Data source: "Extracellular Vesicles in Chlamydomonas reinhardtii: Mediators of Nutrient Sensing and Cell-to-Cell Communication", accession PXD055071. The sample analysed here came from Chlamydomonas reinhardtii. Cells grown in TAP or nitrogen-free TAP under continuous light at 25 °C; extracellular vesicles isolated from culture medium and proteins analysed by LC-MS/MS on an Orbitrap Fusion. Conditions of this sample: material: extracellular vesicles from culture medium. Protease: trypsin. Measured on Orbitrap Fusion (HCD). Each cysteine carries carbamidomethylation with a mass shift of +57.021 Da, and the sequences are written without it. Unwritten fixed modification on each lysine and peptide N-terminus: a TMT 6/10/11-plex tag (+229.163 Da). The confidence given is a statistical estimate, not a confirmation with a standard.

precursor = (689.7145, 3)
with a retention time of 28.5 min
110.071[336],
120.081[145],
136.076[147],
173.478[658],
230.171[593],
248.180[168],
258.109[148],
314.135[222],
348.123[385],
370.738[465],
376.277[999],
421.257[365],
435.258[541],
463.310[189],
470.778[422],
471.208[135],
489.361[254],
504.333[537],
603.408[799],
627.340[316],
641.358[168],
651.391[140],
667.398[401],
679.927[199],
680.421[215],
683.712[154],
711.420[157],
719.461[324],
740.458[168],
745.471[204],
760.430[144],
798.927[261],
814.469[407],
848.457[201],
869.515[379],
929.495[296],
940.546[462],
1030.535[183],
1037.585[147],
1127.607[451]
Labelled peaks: immonium H (110.071), immonium F (120.081), immonium Y (136.076), tag ion (230.171), PTD internal (314.135), b4++ (370.738), y1 (376.277), b5++ (435.258), b6++ (470.778), y2 (504.333), b3 (603.408), b9++ (627.340), y3 (667.398), precursor-H2O+++ (683.712), b4 (740.458), y4 (814.469), b5 (869.515), y5 (929.495), b6 (940.546), y6 (1030.535), y7 (1127.607)
Candidate sequences:
1. IFLHEAPTDFYQK	almost certain
Modified residues: only the fixed ones
Chemical formula: C93[13C]8H149N19[15N]2O25
Calculated mass: 2066.1243 Da
Share of listed intensity explained: 65%
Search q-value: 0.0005
Protein match: Pyruvate kinase (CHLRE_03g144847v5, A0A2K3DV78)
Species: Chlamydomonas reinhardtii